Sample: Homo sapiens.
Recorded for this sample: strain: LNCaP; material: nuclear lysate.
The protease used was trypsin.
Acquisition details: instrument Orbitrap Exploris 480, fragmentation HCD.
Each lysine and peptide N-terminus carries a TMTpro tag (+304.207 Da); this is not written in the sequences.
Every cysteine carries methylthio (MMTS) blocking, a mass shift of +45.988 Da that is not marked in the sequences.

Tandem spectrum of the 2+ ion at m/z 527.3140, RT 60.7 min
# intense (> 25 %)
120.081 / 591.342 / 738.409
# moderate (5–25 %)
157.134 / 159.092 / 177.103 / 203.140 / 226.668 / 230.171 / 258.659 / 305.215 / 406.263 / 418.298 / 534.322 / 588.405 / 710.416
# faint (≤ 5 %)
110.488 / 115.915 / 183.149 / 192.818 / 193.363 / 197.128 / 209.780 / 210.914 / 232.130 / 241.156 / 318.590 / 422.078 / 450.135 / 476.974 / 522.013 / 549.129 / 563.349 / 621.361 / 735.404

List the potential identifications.
#1 TQGFLAL (0.90)

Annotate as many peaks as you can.
y2 at 203.140; b1 at 406.263; b2 at 534.322; b3 at 591.342; b4 at 738.409; a3 at 563.349; a4 at 710.416; imm F at 120.081; cleaved tag at 305.215

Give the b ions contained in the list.
b1, b2, b3 and b4.

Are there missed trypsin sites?
Count: 0.

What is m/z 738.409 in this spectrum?
The peak at m/z 738.409 belongs to b4, i.e. the first 4 residues (TQGF), charge 1+.